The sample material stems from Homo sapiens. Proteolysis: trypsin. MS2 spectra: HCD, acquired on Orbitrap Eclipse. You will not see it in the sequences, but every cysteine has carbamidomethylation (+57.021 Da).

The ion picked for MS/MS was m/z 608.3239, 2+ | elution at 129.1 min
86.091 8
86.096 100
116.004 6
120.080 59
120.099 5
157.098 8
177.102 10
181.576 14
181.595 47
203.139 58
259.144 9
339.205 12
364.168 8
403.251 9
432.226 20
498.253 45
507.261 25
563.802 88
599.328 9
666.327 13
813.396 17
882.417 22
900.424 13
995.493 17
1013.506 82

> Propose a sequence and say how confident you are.
VGFQSFFSLIA, probability 0.99

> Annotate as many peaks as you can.
86.096 imm. L/I
120.080 imm. F
157.098 b2
203.139 y2
403.251 y4
432.226 b4
599.328 p-H2O 2+
666.327 b6
813.396 b7
882.417 b8-H2O
900.424 b8
995.493 b9-H2O
1013.506 b9